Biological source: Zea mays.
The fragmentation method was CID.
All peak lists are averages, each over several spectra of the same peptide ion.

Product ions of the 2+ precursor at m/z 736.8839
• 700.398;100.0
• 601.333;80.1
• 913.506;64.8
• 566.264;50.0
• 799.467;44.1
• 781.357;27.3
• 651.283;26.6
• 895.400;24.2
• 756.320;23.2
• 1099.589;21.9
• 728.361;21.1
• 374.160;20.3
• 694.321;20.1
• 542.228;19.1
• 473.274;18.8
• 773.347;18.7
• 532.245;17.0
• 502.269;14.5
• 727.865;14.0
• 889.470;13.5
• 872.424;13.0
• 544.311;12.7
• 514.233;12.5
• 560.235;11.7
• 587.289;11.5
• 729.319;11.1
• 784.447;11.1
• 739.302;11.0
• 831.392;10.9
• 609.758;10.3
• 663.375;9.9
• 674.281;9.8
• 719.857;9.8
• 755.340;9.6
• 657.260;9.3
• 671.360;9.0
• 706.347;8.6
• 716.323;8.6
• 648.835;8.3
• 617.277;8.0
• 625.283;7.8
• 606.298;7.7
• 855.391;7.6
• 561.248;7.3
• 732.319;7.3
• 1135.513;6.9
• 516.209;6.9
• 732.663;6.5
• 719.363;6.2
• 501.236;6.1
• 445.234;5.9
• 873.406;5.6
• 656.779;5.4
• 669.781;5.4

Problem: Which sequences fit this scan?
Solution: {"GTNTWNVVGAGIQR": "99%"}

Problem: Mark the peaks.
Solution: y7 700.40 | y6 601.33 | y9 913.51 | y8 799.47 | b7-17 756.32 | y10 1099.59 | p-17^2+ 728.36 | b4 374.16 | b5-18 542.23 | y4 473.27 | b7 773.35 | a5 532.25 | p-18^2+ 727.87 | b8 872.42 | y5 544.31 | b5 560.24 | b6 674.28 | b7-18 755.34 | b6-17 657.26 | y12-18^2+ 648.84 | b8-17 855.39 | b5 isotope 561.25 | internal NTWN 516.21 | internal TWNV 501.24